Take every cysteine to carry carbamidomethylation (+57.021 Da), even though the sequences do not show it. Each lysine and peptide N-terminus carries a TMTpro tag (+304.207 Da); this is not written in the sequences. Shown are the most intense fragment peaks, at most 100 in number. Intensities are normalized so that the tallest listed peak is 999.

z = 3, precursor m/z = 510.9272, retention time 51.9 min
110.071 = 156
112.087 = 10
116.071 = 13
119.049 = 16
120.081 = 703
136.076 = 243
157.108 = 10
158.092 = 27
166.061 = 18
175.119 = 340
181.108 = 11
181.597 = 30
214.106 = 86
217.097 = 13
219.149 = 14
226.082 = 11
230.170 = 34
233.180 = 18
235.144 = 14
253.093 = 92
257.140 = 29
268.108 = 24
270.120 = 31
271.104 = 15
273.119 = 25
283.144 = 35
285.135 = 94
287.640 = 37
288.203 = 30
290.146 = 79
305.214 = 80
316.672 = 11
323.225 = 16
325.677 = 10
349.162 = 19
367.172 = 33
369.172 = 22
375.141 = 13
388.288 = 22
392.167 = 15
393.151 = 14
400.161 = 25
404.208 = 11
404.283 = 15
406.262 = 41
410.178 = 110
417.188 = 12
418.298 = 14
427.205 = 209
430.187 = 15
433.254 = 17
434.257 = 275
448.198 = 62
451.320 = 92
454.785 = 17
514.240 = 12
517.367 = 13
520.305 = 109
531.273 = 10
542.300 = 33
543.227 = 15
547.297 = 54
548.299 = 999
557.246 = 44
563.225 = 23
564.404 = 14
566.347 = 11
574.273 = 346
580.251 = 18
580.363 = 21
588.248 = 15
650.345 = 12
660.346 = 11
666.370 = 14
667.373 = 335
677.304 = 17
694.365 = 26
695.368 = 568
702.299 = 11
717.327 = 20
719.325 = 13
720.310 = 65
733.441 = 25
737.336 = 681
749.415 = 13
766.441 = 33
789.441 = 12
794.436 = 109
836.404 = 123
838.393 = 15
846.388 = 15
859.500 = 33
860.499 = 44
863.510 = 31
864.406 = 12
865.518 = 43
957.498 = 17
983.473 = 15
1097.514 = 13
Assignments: y1 (175.119); y2 (290.146); y3 (427.205); y3^2+ (214.106); y4 (574.273); y4^2+ (287.640); y5 (737.336); y5^2+ (369.172); y6 (836.404); y7 (983.473); y8 (1097.514); b1 (434.257); b2 (548.299); b3 (695.368); b4 (794.436); b5 (957.498); y1-H2O (157.108); y1-NH3 (158.092); y2-NH3 (273.119); y3-NH3 (410.178); y4-NH3 (557.246); y5-H2O (719.325); y5-NH3 (720.310); b2-NH3 (531.273); a1 (406.262); a2 (520.305); a3 (667.373); a4 (766.441); int(HD) (253.093); int(FH-CO) (257.140); int(FH) (285.135); int(FHD) (400.161); int(YFH) (448.198); int(YFHD) (563.225); H immonium (110.071); R-NH3 immonium (112.087); F immonium (120.081); Y immonium (136.076); cleaved tag (305.214)
Match: ENFVYFHDR
Assignment confidence: high, 99%
Mods: only the fixed ones; Calculated mass: 1529.7588 Da; Error: +0.7 ppm; Matched intensity: 84%; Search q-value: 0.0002; Organism: Mus musculus; Neutral mass: 1529.760 Da; Order not fixed by the main ion series: none

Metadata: The sample was taken from Mus musculus. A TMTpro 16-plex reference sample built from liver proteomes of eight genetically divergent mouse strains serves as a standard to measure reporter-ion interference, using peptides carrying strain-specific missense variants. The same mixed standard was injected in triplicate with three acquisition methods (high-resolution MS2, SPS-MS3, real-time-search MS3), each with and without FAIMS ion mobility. Enzyme used for proteolysis: trypsin. Mass spectrometer Orbitrap Eclipse, fragmentation HCD.